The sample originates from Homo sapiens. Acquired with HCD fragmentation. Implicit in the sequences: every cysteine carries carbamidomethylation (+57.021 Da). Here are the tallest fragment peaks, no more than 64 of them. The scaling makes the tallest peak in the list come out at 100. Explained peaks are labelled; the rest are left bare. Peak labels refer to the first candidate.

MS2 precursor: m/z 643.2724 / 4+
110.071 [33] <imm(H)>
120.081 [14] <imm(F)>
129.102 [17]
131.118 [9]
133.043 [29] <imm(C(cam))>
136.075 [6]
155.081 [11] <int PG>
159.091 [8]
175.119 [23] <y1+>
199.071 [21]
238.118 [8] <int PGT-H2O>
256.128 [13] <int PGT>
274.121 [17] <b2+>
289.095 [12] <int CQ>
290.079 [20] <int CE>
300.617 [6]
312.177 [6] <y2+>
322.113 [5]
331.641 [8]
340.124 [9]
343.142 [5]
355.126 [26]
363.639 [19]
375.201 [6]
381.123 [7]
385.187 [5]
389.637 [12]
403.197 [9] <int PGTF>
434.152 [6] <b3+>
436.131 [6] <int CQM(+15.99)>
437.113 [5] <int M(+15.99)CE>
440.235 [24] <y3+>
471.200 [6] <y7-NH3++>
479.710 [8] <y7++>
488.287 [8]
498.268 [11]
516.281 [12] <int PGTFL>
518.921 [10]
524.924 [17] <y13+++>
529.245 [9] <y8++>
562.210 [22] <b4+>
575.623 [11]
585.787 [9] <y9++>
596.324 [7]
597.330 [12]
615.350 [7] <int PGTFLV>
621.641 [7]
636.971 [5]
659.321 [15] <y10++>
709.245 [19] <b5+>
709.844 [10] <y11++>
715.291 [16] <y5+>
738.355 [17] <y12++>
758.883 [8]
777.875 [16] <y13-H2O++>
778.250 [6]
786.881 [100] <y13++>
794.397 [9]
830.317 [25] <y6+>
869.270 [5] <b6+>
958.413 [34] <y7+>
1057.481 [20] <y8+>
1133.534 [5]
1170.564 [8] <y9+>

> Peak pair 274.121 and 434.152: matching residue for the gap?
Spacing 160.031 -> cysteine (C) with carbamidomethylation, residue mass 160.031.

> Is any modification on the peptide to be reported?
Yes, the peptide is modified: oxidation on M5.

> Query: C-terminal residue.
R, that is, arginine.

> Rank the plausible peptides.
LCCQM(+15.99)CEPGTFLVKDCDQHR
Confidence: confident

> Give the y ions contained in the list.
y1, y2, y3, y5, y6, y7, y8, y9, y10, y11, y12 and y13.

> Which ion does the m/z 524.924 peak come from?
m/z 524.924 is labelled y13+++, which refers to the last 13 residues (PGTFLVKDCDQHR), charge 3+.